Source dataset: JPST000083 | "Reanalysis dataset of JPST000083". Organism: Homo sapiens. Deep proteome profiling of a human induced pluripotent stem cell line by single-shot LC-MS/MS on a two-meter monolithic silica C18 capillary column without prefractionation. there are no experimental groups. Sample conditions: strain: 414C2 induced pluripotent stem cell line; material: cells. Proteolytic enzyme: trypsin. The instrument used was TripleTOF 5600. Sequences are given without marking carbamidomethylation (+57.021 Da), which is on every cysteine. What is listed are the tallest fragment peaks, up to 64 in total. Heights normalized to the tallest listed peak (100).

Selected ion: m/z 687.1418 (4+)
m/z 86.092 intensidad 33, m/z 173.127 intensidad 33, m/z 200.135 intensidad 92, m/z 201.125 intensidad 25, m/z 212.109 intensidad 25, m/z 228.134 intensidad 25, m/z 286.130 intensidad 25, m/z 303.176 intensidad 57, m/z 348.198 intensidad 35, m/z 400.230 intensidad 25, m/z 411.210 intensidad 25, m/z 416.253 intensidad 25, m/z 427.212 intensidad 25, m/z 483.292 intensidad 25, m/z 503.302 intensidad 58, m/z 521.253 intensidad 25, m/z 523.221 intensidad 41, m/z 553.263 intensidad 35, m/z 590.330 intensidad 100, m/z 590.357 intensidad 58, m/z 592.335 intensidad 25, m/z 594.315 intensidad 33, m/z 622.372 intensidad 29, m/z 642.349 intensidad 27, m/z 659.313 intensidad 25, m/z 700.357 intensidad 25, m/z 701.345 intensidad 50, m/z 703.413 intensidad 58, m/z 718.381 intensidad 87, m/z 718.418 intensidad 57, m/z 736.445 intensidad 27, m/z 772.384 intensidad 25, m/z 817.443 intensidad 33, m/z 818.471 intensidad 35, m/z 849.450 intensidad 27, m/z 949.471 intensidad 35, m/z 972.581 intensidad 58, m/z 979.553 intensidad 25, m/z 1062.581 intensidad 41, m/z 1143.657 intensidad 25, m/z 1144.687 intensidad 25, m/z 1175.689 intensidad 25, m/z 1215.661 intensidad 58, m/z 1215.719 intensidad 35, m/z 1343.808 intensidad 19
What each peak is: 200.135 a2; 228.134 b2; 303.176 y2; 400.230 y7-18(2+); 416.253 y3; 503.302 y4; 590.330 y5; 700.357 y6-18; 701.345 y6-17; 718.381 y6; 817.443 y7; 1215.661 y11
Sequence: NLPFYDVLDVLIKPTSLVQSSIQR (fairly confident, 90%)
Modifications: none
Chemical formula: C126H205N31O37
Explained intensity: 37%
Backbone bonds with an ion: 8 of 23
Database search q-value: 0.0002
From protein: E3 SUMO-protein ligase PIAS2 (PIAS2, O75928)
Position in protein: 150-173
Neutral mass: 2744.538 Da
Order not fixed by the main ion series: N1-L2, P3-K13, P14-L17, Q23-R24